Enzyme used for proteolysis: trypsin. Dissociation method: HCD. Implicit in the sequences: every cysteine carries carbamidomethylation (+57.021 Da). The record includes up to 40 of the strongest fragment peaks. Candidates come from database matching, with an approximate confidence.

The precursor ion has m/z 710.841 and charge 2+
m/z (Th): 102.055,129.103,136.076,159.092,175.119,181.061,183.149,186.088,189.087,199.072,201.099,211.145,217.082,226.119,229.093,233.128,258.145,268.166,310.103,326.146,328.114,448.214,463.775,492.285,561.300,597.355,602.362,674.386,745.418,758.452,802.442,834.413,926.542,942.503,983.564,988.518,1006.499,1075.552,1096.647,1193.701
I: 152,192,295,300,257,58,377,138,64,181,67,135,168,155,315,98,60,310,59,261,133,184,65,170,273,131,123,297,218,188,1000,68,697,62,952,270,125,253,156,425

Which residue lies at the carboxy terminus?
Arginine [R].

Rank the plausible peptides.
ESESWGALLSGER - 0.99

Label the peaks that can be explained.
a1	102.06
imm W	159.09
y1	175.12
a2	189.09
b2-H2O	199.07
b2	217.08
internal LSG	258.15
b3-H2O	328.11
y4	448.21
y5	561.30
y6	674.39
y7	745.42
y8	802.44
y9	988.52
y10	1075.55